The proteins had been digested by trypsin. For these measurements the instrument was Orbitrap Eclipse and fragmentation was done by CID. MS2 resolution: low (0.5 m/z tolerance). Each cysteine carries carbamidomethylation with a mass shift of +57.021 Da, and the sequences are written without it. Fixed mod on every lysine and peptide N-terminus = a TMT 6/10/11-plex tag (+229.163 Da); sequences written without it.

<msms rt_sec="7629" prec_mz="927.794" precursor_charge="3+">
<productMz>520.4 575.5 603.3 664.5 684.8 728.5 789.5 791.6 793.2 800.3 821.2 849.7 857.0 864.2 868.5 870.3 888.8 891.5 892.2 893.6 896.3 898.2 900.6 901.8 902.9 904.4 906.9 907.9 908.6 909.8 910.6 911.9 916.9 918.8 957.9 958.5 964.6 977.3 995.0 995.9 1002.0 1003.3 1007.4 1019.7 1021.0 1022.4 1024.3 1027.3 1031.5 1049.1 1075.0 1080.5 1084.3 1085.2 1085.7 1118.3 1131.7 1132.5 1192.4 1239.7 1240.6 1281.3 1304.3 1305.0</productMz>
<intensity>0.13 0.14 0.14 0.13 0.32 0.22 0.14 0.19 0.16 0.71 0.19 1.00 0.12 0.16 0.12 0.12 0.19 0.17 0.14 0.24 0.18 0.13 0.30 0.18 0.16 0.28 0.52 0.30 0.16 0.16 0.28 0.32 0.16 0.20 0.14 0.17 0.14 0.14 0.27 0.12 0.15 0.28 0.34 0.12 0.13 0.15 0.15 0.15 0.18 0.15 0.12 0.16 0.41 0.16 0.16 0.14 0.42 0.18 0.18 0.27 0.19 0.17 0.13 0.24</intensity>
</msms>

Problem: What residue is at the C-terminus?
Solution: Arginine, symbol R.

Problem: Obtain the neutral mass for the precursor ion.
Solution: With 1.00728 as the proton mass, (m/z − 1.00728) × 3 = 2780.360 Da.

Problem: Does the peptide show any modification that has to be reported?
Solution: No, nothing to report.

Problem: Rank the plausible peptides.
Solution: HLLIFNLSDGDSGVYQCLSEER, confident, 99%

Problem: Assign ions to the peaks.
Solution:
  520.4 y4
  793.2 y6
  1084.3 y8
  664.5 y11++
  800.3 b13++
  849.7 b14++
  995.0 b16++
  1075.0 b17++
  1131.7 b18++
  1239.7 b20++
  1304.3 b21++
  904.4 y7-NH3
  1085.2 y8 M+1

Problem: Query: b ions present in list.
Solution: b13, b14, b16, b17, b18, b20 and b21.

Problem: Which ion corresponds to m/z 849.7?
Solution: The peak at m/z 849.7 comes from b14++, that is, the first 14 residues (HLLIFNLSDGDSGV), charge 2+.

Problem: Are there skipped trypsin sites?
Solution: No missed sites.

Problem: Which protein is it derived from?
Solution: Semaphorin-4D (Sema4d, O09126), residues 608 to 629.